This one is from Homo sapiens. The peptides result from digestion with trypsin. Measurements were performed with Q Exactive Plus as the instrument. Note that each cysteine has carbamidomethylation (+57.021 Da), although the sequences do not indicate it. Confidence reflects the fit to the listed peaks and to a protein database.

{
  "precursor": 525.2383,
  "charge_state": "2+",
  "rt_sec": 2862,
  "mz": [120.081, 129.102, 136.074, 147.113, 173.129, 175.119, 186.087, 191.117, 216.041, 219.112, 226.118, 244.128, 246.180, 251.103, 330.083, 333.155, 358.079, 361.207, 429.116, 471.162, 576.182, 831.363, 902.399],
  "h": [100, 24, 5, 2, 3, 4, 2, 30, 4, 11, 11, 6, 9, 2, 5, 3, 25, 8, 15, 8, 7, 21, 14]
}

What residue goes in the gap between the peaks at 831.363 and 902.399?
Delta = 71.036; match: alanine (A) (residue mass 71.037).

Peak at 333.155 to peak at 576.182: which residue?
A residue mass of 243.030, that of tyrosine (Y) with phosphorylation, matches the observed gap of 243.027.

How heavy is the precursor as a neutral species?
1048.462 Da, which is the difference m/z − 1.00728 multiplied by 2.

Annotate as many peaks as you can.
246.180 [y2 +KV], 361.207 [y3 +D], 831.363 [y6 +NY[+79.9663]I], 902.399 [y7 +A], 219.112 [b2 +FA], 333.155 [b3 +N], 576.182 [b4 +Y[+79.9663]], 191.117 [a2], 186.087 [internal-AN], 244.128 [internal-DK], 330.083 [internal-NY[+79.9663]-CO], 358.079 [internal-NY[+79.9663]], 429.116 [internal-ANY[+79.9663]], 471.162 [internal-NY[+79.9663]I], 120.081 [F immonium], 136.074 [Y immonium], 216.041 [Y(ph) immonium]

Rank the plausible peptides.
FANY[+79.9663]IDKV 99%

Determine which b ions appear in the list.
b2, b3 and b4.

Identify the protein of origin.
Vimentin (VIM, P08670), residues 114 to 121.